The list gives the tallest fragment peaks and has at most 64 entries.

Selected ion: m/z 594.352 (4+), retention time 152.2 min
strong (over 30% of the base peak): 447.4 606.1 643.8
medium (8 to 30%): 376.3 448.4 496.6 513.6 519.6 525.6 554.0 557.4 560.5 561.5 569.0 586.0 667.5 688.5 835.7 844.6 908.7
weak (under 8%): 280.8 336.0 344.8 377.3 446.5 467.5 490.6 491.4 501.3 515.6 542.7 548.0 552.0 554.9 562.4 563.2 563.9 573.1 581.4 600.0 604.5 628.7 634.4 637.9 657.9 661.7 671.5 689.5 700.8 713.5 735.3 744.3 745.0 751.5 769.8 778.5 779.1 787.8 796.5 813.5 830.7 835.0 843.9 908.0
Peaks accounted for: 344.8: y4++ | 376.3: y1+ | 377.3: y1+ isotope | 447.4: y2+ | 448.4: y2+ isotope | 496.6: b11+++ | 560.5: y3+ | 561.5: y3+ isotope | 606.1: b14+++ | 643.8: b9++ or b15+++ | 671.5: y4-NH3+ | 688.5: y4+ | 689.5: y4+ isotope | 713.5: b4+ | 908.0: b14++
First choice: (+229.16)-LLQEAHDLHLSSLQLAK(+229.16)
Reliability: secure
Chemical formula: C101[13C]8H182N26[15N]2O30
Share of listed intensity explained: 55%
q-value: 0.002
From protein: Amyloid protein-binding protein 2 (APPBP2, Q92624)

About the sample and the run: The biological source of the sample is Homo sapiens. Sample conditions: run type: fraction series; strain: Jurkat; material: cells; health: T-cell acute lymphoblastic leukemia cell line; time: 4 hours; tmt channels: vehicle (DMSO) x3, ALV1 1 µM, ALV2 1 µM; fraction: 16. Cleavage enzyme: trypsin. Acquisition details: instrument Orbitrap Fusion Lumos, fragmentation CID. Fragment m/z values are accurate only to about 0.5.